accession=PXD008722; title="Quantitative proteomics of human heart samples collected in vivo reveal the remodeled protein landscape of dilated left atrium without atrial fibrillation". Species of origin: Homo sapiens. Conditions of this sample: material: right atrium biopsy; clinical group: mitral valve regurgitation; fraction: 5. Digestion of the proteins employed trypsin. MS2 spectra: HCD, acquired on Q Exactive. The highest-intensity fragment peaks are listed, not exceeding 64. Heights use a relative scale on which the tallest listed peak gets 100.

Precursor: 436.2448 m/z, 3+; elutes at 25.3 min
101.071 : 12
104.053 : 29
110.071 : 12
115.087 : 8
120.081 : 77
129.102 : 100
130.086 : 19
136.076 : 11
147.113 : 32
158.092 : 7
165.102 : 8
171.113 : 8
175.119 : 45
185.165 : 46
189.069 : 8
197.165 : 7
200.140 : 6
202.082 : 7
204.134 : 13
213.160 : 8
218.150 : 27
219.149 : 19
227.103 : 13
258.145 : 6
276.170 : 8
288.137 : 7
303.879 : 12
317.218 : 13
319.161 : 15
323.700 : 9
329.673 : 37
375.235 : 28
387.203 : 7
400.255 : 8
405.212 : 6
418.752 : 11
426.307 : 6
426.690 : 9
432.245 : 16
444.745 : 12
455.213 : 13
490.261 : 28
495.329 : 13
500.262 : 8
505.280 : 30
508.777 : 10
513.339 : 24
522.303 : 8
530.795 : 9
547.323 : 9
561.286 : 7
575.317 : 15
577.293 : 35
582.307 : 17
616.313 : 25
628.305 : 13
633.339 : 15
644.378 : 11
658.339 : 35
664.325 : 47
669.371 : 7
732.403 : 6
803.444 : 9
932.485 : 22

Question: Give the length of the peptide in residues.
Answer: Peptide length = 12 residues.

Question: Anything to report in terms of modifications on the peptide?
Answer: None.

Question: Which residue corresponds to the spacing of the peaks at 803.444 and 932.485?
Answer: Here the gap is 129.041, a match for glutamate (E) with its residue mass of 129.043.

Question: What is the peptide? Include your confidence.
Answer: {"VFKEAVQGMVAK": "confident"}

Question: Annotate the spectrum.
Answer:
147.113  y1 +K
218.150  y2 +A
317.218  y3 +V
505.280  y5 +GM
633.339  y6 +Q
732.403  y7 +V
803.444  y8 +A
932.485  y9 +E
530.795  y10²⁺ +K
375.235  b3 +VFK
575.317  b5 +EA
129.102  y1-H2O
130.086  y1-NH3
200.140  y2-H2O
616.313  y6-NH3
219.149  a2
547.323  a5
288.137  internal GMV
387.203  internal FKE-H2O
405.212  internal FKE
101.071  Imm-Q
104.053  Imm-M
120.081  Imm-F

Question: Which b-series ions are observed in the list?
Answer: b3 and b5.

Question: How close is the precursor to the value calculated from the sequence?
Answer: The calculated m/z equals 436.2444; accordingly, the error equals +0.8 ppm.

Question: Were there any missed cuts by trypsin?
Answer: Missed sites: 1, after K3.

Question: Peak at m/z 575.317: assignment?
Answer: At m/z 575.317 the ion is b5, which denotes the first 5 residues (VFKEA), charge 1+.